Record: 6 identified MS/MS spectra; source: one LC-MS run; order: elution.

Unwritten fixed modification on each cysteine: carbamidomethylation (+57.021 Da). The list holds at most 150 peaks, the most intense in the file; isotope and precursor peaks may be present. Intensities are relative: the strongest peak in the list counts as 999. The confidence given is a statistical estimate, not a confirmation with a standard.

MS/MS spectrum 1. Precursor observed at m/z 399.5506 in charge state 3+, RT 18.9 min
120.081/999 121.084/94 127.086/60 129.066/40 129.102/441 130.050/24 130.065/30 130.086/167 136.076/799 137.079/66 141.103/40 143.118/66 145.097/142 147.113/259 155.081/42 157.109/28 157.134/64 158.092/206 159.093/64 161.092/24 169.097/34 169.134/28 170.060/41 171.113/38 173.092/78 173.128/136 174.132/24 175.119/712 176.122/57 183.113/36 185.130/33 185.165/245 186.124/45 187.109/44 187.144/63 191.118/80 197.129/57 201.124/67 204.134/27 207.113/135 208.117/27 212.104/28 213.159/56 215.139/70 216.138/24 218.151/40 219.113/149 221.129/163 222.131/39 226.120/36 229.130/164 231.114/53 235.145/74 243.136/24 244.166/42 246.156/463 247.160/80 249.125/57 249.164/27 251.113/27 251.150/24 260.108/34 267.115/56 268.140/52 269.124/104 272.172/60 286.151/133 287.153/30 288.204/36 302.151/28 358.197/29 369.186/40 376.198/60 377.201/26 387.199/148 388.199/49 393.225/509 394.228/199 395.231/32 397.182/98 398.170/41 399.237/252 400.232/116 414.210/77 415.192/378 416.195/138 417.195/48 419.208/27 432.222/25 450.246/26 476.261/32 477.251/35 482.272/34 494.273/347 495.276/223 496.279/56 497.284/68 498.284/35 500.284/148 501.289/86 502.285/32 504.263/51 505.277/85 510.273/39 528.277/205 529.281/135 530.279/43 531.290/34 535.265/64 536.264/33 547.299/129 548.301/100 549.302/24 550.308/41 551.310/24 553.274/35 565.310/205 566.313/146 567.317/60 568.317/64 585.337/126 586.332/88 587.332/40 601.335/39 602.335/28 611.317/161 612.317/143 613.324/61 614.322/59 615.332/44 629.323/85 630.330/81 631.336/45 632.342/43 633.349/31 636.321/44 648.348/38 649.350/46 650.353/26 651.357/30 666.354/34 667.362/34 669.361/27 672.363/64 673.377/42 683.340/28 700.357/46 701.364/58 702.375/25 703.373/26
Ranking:
  EREITATFAR as its M+3 isotope, probability 0.99
Ions assigned:
y1 +R: 175.119
y2 +A: 246.156
y3 +F: 393.225
y4 +T: 494.273
y5 +A: 565.310
y6 +T: 666.354
b2 +ER: 286.151
b3 +E: 415.192
b4 +I: 528.277
b5 +T: 629.323
b6 +A: 700.357
y1-H2O: 157.109
y1-NH3: 158.092
y2-NH3: 229.130
y3-NH3: 376.198
y4-H2O: 476.261
y4-NH3: 477.251
y5-H2O: 547.299
y6-H2O: 648.348
b2-H2O: 268.140
b2-NH3: 269.124
b3-H2O: 397.182
b4-H2O: 510.273
b5-H2O: 611.317
b6-NH3: 683.340
a3: 387.199
a4: 500.284
a6: 672.363
internal-TA-CO: 145.097
internal-TA-H2O: 155.081
internal-TA: 173.092
internal-IT-CO: 187.144
internal-FA-CO: 191.118
internal-IT-H2O: 197.129
internal-IT: 215.139
internal-FA: 219.113
internal-TF-CO: 221.129
internal-TF-H2O: 231.114
internal-EI: 243.136
internal-TF: 249.125
internal-REI: 399.237
Imm-F: 120.081
Imm-F M+1: 121.084
y1 M+1: 176.122
internal-TF-CO M+1: 222.131
y2 M+1: 247.160
b2 M+1: 287.153
y3-NH3 M+1: 377.201
a3 M+1: 388.199
y3 M+1: 394.228
y3 M+2: 395.231
b3 M+1: 416.195
b3 M+2: 417.195
y4 M+1: 495.276
y4 M+2: 496.279
a4 M+1: 501.289
b4 M+1: 529.281
y5-H2O M+1: 548.301
y5-H2O M+2: 549.302
y5-H2O M+3: 550.308
y5 M+1: 566.313
y5 M+2: 567.317
y5 M+3: 568.317
b5-H2O M+1: 612.317
b5-H2O M+2: 613.324
b5-H2O M+3: 614.322
b5 M+1: 630.330
b5 M+2: 631.336
b5 M+3: 632.342
y6-H2O M+1: 649.350
y6-H2O M+2: 650.353
y6-H2O M+3: 651.357
y6 M+1: 667.362
b6 M+1: 701.364

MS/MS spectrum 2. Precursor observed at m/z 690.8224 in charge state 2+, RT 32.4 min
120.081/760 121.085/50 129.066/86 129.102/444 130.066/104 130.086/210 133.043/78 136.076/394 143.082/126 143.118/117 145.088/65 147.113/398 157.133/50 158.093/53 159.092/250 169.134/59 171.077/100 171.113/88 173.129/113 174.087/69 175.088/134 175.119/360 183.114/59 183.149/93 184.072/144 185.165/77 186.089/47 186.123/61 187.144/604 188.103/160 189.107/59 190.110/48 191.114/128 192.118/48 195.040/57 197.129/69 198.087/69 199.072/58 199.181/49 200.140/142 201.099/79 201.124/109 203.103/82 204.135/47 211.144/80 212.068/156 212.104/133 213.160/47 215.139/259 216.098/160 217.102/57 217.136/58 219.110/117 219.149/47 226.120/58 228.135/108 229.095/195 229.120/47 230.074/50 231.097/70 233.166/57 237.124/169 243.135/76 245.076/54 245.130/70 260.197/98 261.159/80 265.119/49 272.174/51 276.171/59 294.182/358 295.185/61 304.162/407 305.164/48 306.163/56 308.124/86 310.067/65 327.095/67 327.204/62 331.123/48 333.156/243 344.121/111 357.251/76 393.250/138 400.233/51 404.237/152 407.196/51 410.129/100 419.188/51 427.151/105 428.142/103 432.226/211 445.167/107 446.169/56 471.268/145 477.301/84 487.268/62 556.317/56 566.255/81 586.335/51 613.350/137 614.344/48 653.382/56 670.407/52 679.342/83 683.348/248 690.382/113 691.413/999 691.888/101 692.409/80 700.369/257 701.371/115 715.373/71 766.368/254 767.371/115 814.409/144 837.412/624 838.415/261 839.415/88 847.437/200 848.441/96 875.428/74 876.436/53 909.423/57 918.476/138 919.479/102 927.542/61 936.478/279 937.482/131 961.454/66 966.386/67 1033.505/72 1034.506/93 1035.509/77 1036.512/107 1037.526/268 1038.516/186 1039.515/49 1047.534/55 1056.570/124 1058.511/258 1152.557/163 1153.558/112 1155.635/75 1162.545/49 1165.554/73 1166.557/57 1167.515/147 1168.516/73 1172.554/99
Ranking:
  NTEDAFSGYVFK as its M+3 isotope, probability 0.99
Ions assigned:
y1 +K: 147.113
y2 +F: 294.182
y3 +V: 393.250
y4 +Y: 556.317
y6 +SG: 700.369
y7 +F: 847.437
y8 +A: 918.476
y9 +D: 1033.505
y10 +E: 1162.545
b2 +NT: 216.098
y1-H2O: 129.102
y1-NH3: 130.086
y2-H2O: 276.171
y6-NH3: 683.348
b2-H2O: 198.087
b2-NH3: 199.072
a2: 188.103
internal-SGY: 308.124
internal-SGYV: 407.196
Imm-F: 120.081
Imm-Y: 136.076
Imm-F M+1: 121.085
b2 M+1: 217.102
y2 M+1: 295.185
y6 M+1: 701.371
y7 M+1: 848.441
y8 M+1: 919.479
y9 M+1: 1034.506
y9 M+2: 1035.509
y9 M+3: 1036.512

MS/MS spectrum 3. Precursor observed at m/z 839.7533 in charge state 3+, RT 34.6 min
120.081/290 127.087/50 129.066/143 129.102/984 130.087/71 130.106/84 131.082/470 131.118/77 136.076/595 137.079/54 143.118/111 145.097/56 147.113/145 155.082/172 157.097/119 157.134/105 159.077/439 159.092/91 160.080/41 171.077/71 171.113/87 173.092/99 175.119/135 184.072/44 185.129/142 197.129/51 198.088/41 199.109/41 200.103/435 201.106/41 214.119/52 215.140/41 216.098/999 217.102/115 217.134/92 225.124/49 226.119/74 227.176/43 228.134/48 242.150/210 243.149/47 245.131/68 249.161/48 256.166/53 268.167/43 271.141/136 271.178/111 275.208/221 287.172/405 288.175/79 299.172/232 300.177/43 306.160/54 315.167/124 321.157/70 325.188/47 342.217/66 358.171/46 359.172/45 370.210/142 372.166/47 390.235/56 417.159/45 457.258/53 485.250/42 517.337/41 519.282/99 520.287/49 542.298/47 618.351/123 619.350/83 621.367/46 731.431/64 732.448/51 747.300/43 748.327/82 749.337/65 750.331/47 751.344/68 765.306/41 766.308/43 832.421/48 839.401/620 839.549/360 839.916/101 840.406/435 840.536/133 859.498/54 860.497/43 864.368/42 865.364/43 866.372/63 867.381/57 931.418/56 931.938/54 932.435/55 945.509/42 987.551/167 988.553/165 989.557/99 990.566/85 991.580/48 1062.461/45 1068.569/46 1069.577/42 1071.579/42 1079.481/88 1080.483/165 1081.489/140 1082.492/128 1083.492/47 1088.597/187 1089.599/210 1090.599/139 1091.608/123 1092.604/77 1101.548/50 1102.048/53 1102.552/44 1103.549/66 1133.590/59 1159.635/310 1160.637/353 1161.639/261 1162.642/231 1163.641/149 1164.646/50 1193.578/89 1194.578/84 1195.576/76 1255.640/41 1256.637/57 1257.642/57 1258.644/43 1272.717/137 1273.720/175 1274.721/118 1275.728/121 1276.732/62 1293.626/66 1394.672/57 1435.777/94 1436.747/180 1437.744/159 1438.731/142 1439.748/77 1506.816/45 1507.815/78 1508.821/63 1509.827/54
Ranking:
  SAGVGSGFTDEAYIATGAQIVEDKK as its M+3 isotope, probability 0.99
Ions assigned:
y1 +K: 147.113
y2 +K: 275.208
y3 +D: 390.235
y4 +E: 519.282
y5 +V: 618.351
y6 +I: 731.431
y7 +Q: 859.498
y9 +GA: 987.551
y10 +T: 1088.597
y11 +A: 1159.635
y12 +I: 1272.717
y13 +Y: 1435.777
y14 +A: 1506.816
b2 +SA: 159.077
b3 +G: 216.098
b4 +V: 315.167
y1-H2O: 129.102
y1-NH3: 130.087
y8-NH3++: 457.258
y10-NH3: 1071.579
b3-H2O: 198.088
a2: 131.082
a4: 287.172
internal-GVG: 214.119
internal-AGV: 228.134
internal-TGAQ: 358.171
internal-GAQI: 370.210
internal-TDEA: 417.159
Imm-F: 120.081
Imm-Y: 136.076
y1-H2O M+1: 130.106
Imm-Y M+1: 137.079
b2 M+1: 160.080
b3 M+1: 217.102
a4 M+1: 288.175
y4 M+1: 520.287
y5 M+1: 619.350
y7 M+1: 860.497
y9 M+1: 988.553
y9 M+2: 989.557
y9 M+3: 990.566
y10 M+1: 1089.599
y10 M+2: 1090.599
y10 M+3: 1091.608
y11 M+1: 1160.637
y11 M+2: 1161.639
y11 M+3: 1162.642
y12 M+1: 1273.720
y12 M+2: 1274.721
y12 M+3: 1275.728
y14 M+1: 1507.815
y14 M+2: 1508.821
y14 M+3: 1509.827

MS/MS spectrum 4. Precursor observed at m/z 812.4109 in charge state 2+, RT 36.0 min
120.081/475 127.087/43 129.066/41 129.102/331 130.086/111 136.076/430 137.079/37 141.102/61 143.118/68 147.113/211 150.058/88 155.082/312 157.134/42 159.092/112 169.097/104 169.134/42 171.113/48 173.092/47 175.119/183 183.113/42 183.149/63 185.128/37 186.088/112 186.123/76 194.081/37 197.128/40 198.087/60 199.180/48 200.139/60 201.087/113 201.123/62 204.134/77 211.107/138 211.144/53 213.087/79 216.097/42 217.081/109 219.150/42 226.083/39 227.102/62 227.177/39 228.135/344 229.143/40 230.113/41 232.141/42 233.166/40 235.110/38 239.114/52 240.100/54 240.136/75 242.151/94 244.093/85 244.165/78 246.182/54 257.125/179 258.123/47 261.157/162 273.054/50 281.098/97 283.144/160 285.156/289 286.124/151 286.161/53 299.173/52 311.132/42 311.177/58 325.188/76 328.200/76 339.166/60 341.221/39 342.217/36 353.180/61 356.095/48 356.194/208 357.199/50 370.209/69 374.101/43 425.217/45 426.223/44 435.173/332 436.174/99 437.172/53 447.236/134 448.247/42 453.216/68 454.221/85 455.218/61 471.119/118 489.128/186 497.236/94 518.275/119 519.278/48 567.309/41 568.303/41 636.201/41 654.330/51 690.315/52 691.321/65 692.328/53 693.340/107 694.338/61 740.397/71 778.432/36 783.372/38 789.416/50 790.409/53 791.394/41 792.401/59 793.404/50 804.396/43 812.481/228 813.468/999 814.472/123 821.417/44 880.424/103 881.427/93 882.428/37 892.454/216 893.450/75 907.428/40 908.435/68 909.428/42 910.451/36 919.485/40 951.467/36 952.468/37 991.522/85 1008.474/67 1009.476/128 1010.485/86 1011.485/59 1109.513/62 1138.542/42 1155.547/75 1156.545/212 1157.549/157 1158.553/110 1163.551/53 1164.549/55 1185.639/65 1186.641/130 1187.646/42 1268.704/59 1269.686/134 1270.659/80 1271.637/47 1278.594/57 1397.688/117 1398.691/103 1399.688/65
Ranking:
  VQGAIFTDVGDAWGGK as its M+3 isotope, probability 0.95
Ions assigned:
y1 +K: 147.113
y2 +G: 204.134
y3 +G: 261.157
y4 +W: 447.236
y5 +A: 518.275
y7 +GD: 690.315
b2 +VQ: 228.135
b3 +G: 285.156
b4 +A: 356.194
y1-H2O: 129.102
y1-NH3: 130.086
y2-H2O: 186.123
b2-NH3: 211.107
b4-NH3: 339.166
a2: 200.139
a4: 328.200
internal-GAI: 242.151
internal-GDA: 244.093
internal-QGA: 257.125
internal-QGAI: 370.209
Imm-F: 120.081
Imm-W: 159.092
b3 M+1: 286.161
b4 M+1: 357.199
y5 M+1: 519.278
y7 M+1: 691.321
y7 M+2: 692.328

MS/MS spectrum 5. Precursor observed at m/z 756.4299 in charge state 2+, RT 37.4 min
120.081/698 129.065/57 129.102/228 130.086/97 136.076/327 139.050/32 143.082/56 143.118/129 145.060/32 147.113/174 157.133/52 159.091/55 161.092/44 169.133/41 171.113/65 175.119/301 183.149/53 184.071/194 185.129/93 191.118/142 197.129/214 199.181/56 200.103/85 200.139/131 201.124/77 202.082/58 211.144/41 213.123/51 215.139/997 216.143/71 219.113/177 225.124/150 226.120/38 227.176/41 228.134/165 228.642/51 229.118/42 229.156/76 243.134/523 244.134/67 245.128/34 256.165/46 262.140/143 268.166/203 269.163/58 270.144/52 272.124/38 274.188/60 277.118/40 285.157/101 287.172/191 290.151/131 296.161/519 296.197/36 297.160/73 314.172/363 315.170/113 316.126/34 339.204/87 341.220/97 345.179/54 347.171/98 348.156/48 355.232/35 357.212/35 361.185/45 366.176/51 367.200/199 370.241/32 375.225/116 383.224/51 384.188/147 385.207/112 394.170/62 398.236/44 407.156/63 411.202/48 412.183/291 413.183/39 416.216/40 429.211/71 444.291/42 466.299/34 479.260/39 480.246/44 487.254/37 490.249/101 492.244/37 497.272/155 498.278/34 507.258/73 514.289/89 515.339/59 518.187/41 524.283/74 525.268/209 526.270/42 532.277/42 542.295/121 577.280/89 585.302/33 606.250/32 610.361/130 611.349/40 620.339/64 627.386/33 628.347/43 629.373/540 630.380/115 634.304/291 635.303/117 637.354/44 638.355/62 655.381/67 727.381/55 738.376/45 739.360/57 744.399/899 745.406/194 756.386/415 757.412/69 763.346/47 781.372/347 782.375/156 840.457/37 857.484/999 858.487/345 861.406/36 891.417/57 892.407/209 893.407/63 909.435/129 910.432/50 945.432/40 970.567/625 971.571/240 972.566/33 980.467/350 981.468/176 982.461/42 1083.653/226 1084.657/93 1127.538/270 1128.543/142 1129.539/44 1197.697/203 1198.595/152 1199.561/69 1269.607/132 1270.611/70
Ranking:
  GSGLNLLIN[+0.9840]NAGIVR, probability 0.98
Ions assigned:
y1 +R: 175.119
y2 +V: 274.188
y4 +GI: 444.291
y6 +NA: 629.373
y7 +N[+0.9840]: 744.399
y8 +I: 857.484
y9 +L: 970.567
y10 +L: 1083.653
y11 +N: 1197.697
b2 +GS: 145.060
b3 +G: 202.082
b4 +L: 315.170
b5 +N: 429.211
b6 +L: 542.295
b7 +L: 655.381
y3-NH3: 370.241
y7-NH3: 727.381
y8-NH3: 840.457
b3-H2O: 184.071
b4-H2O: 297.160
b5-H2O: 411.202
b5-NH3: 412.183
b6-H2O: 524.283
b6-NH3: 525.268
b7-NH3: 638.355
a4: 287.172
a7: 627.386
internal-GLN: 285.157
internal-LNL: 341.220
b5-NH3 M+1: 413.183
b6-NH3 M+1: 526.270
y6 M+1: 630.380
y7 M+1: 745.406
y8 M+1: 858.487
y9 M+1: 971.571
y9 M+2: 972.566
y10 M+1: 1084.657

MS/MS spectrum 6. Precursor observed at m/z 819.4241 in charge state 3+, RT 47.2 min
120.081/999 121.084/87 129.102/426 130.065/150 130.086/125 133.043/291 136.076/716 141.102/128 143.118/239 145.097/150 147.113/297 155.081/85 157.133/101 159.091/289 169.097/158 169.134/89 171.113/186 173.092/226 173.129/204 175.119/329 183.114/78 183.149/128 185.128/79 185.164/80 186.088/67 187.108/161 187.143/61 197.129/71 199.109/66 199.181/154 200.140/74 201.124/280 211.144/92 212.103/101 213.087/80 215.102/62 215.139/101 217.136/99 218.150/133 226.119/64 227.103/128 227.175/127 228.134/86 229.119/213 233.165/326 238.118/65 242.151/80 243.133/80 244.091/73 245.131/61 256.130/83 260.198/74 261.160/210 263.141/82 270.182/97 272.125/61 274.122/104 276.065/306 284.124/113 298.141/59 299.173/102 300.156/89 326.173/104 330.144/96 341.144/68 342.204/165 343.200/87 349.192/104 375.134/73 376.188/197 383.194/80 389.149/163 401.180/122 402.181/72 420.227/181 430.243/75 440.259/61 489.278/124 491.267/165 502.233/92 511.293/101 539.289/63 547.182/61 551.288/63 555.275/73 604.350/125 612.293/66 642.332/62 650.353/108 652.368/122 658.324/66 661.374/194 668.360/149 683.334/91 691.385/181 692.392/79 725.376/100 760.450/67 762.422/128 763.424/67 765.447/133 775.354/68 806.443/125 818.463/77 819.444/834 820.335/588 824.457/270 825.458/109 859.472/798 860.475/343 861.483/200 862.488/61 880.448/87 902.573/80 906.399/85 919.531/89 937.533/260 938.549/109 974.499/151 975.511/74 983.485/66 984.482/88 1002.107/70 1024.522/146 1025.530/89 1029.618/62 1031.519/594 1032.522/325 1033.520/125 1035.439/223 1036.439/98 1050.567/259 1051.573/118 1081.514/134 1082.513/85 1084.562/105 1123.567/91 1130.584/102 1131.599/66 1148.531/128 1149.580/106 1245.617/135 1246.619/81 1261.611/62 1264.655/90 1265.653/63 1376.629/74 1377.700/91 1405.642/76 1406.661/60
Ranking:
  TALGPEVGVLLCDVGDPASLAAMAK as its M+1 isotope, probability 0.99
Ions assigned:
y1 +K: 147.113
y2 +A: 218.150
y3 +M: 349.192
y4 +A: 420.227
y5 +A: 491.267
y6 +L: 604.350
y7 +S: 691.385
y8 +A: 762.422
y9 +P: 859.472
y9++: 430.243
y10 +D: 974.499
y11 +G: 1031.519
y12 +V: 1130.584
y13 +D: 1245.617
y14 +C: 1405.642
b2 +TA: 173.092
b4 +LG: 343.200
b5 +P: 440.259
b7 +EV: 668.360
b8 +G: 725.376
b9 +V: 824.457
b10 +L: 937.533
y1-H2O: 129.102
y1-NH3: 130.086
y2-H2O: 200.140
y2-NH3: 201.124
b2-H2O: 155.081
b6-H2O: 551.288
b7-H2O: 650.353
b9-H2O: 806.443
b10-H2O: 919.531
a2: 145.097
internal-PAS-H2O: 238.118
internal-ALG: 242.151
internal-PAS: 256.130
internal-GVL: 270.182
internal-DVG: 272.125
internal-AAM: 274.122
internal-GPE: 284.124
internal-PEV: 326.173
internal-GDPA: 341.144
internal-CDV: 375.134
internal-GPEV: 383.194
internal-LCD: 389.149
internal-LLCD: 502.233
Imm-C(cam): 133.043
y7 M+1: 692.392
y8 M+1: 763.424
b9 M+1: 825.458
y9 M+1: 860.475
y9 M+2: 861.483
y9 M+3: 862.488
y11 M+1: 1032.522
y11 M+2: 1033.520
y13 M+1: 1246.619

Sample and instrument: For digestion, trypsin was used. Mass spectrometer Q Exactive HF, fragmentation HCD.